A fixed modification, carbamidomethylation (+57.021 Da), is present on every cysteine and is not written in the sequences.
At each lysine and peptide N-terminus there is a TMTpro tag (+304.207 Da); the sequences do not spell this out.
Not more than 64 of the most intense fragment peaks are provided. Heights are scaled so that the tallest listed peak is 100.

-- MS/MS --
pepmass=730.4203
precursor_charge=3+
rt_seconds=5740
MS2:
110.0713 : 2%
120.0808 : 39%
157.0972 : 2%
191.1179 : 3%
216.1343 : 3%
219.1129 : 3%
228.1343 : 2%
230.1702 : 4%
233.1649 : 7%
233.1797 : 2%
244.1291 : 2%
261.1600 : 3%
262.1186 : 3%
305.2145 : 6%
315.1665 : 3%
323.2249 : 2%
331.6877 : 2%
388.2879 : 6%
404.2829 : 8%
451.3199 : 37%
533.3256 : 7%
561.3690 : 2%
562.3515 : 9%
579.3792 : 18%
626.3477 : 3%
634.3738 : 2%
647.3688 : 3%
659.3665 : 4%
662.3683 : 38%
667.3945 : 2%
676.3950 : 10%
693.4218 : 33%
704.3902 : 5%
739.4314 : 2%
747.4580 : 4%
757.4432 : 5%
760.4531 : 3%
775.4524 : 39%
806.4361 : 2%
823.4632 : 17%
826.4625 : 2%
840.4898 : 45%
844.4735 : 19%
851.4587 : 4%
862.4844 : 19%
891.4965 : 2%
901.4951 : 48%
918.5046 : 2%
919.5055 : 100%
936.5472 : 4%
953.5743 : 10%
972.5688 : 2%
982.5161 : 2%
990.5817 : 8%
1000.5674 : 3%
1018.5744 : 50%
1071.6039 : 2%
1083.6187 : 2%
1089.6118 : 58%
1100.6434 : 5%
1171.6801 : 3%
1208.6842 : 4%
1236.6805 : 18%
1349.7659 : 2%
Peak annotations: 451.3199 -> y1 +K, 579.3792 -> y2 +Q, 693.4218 -> y3 +N, 840.4898 -> y4 +F, 953.5743 -> y5 +I, 1100.6434 -> y6 +F, 1171.6801 -> y7 +A, 404.2829 -> b1 +V, 533.3256 -> b2 +E, 662.3683 -> b3 +E, 775.4524 -> b4 +I, 862.4844 -> b5 +S, 919.5055 -> b6 +G, 1018.5744 -> b7 +V, 1089.6118 -> b8 +A, 1236.6805 -> b9 +F, 1349.7659 -> b10 +I, 561.3690 -> y2-H2O, 562.3515 -> y2-NH3, 676.3950 -> y3-NH3, 823.4632 -> y4-NH3, 936.5472 -> y5-NH3, 1083.6187 -> y6-NH3, 757.4432 -> b4-H2O, 844.4735 -> b5-H2O, 901.4951 -> b6-H2O, 1000.5674 -> b7-H2O, 1071.6039 -> b8-H2O, 634.3738 -> a3, 747.4580 -> a4, 990.5817 -> a7, 1208.6842 -> a9, 157.0972 -> int GV, 191.1179 -> int AF-CO, 219.1129 -> int AF, 228.1343 -> int GVA, 233.1649 -> int FI-CO, 244.1291 -> int SGV, 261.1600 -> int FI, 262.1186 -> int FN, 315.1665 -> int SGVA, 120.0808 -> immonium F, 305.2145 -> intact tag
Possible identities:
* VEEISGVAFIFNQK, probability 0.99
Modifications: only the fixed ones | Elemental formula: C89[13C]14H163N19[15N]4O28 | Theoretical neutral mass: 2188.2389 Da | Intensity explained: 92% | Bonds covered: 13 of 13 | Neutral mass: 2188.239 Da | Order not fixed by the main ion series: none

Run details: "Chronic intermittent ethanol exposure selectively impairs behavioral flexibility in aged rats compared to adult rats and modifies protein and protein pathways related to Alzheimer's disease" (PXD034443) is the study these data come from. The biological source of the sample is Rattus norvegicus. Experimental condition: material: hippocampus; time: young adult (8 weeks old at start); tmt mix: ethanol gavage and water gavage rats; fraction: 12. Protease for the digest: trypsin. Tandem mass spectra were obtained on Q Exactive HF.